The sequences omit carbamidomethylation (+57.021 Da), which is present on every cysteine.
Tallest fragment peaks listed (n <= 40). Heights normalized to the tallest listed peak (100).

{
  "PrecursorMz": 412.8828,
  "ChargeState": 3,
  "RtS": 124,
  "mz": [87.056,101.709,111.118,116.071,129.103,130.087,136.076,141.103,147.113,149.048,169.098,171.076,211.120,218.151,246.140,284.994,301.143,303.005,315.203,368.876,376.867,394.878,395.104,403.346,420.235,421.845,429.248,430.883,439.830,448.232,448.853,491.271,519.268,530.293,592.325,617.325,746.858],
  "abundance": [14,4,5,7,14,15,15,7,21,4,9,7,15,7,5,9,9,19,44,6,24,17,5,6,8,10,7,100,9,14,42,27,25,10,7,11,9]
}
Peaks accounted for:
147.113 y1+
218.151 y2+
315.203 y3+
429.248 y4+
530.293 y5+
617.325 y6+
448.232 b4+
519.268 b5+
129.103 y1-H2O+
130.087 y1-NH3+
211.120 b2-NH3+
420.235 a4+
491.271 a5+
87.056 N immonium
136.076 Y immonium
Putative peptide: ARYGATSTNPAK [99%]
Molecular formula: C52H85N17O18
Calculated monoisotopic mass: 1235.6258 Da
Error: +0.6 ppm
Bonds covered: 8 of 11
Neutral mass: 1235.627 Da
Residues whose order the peaks leave open: A1-G4

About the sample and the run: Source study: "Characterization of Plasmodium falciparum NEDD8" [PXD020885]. The sample is from Saccharomyces cerevisiae. The sample: strain: BY4741; material: anti-HA immunoprecipitate of cell lysate; genotype: rub1 deletion expressing HA-tagged yeast Rub1; treatment: anti-HA immunoprecipitation; medium: YPD; extract: in-gel tryptic digest. The digesting enzyme was trypsin. The spectra come from Q Exactive HF, and fragmentation was by HCD.